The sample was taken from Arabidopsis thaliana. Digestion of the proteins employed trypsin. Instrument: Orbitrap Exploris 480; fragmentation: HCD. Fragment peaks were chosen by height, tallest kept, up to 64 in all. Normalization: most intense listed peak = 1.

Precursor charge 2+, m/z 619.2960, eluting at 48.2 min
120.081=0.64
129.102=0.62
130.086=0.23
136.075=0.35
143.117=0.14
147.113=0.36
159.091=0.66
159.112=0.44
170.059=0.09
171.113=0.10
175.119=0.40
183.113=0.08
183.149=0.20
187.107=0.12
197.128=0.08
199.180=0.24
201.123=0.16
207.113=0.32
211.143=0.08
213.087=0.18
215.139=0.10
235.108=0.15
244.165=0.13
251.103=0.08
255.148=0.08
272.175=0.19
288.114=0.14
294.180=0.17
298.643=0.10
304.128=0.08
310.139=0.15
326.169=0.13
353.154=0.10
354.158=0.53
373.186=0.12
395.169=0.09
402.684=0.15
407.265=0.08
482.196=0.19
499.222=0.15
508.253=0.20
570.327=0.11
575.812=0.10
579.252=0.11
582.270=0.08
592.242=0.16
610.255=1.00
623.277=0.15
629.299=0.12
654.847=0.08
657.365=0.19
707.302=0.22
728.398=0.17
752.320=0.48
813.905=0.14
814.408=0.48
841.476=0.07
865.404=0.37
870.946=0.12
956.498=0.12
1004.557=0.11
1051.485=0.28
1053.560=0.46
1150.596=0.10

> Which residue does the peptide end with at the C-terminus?
R = arginine.

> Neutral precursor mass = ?
It is 1236.577 Da, since (m/z − 1.00728) × 2 gives that value.

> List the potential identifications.
SVWLEDAFDR
Match confidence: confident

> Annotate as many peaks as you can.
imm F (120.081); imm W (159.091); a2+ (159.112); y1+ (175.119); b2+ (187.107); b3+ (373.186); y4+ (508.253); y5+ (623.277); y6+ (752.320); y7+ (865.404); y8+ (1051.485)
Probably co-isolated: GSAHEQPPPDLASYLFK, 3+, precursor 619.64. Ions: y1+ (147.113); y2+ (294.180); b4+ (353.154); y3+ (407.265); b5+ (482.196); y4+ (570.327); b6+ (610.255); y6+ (728.398); y7+ (841.476); y9+ (1053.560)